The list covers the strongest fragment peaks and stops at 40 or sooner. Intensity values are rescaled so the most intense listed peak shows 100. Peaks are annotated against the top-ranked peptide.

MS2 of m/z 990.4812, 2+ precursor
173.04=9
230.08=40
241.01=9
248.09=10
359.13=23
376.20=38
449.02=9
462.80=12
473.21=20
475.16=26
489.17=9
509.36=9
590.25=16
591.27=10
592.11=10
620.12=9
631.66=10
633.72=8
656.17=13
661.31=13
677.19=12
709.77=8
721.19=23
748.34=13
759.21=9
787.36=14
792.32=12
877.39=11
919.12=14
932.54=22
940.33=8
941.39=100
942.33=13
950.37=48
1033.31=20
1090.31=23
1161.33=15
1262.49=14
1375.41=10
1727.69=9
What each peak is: y1 +K(+229.16) = 376.20 | y2 +L = 489.17 | y3 +T = 590.25 | b1 +(+229.16)-E = 359.13 | b2 +N = 473.21 | b3 +F = 620.12 | b4 +T = 721.19 | b5 +A = 792.32 | y10-H3PO4 = 1262.49 | b8-H3PO4 = 1033.31 | prec-H3PO4²⁺ = 941.39
Leading candidate: (+229.16)-ENFTAGS(+79.97)DC(+57.02)VTLK(+229.16) - 90%; alternatively (+229.16)-ENFTAGSDC(+57.02)VT(+79.97)LK(+229.16) - 5%
Too few site-determining ions to place the modification firmly.
Mods: a TMT 6/10/11-plex tag on the N-terminus, phosphorylation on S7, carbamidomethylation on C9 and a TMT 6/10/11-plex tag on K13 | Chemical formula: C76[13C]8H137N18[15N]2O30PS | Calculated mass: 1978.9477 Da | Share of listed intensity explained: 40% | Protein match: Protein FAM110C (FAM110C, Q1W6H9) | Residues: 235-247 | Taxon: Homo sapiens | Neutral mass: 1978.948 Da

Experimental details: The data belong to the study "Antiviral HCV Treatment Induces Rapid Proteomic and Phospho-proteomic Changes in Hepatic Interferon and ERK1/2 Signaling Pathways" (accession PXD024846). Organism: Homo sapiens. Experimental condition: material: liver biopsy; clinical group: chronic hepatitis C virus infection; treatment: before and after direct-acting antiviral therapy mixed in TMT plex. For these measurements the instrument was Orbitrap Fusion. Fragment m/z values are accurate only to about 0.5.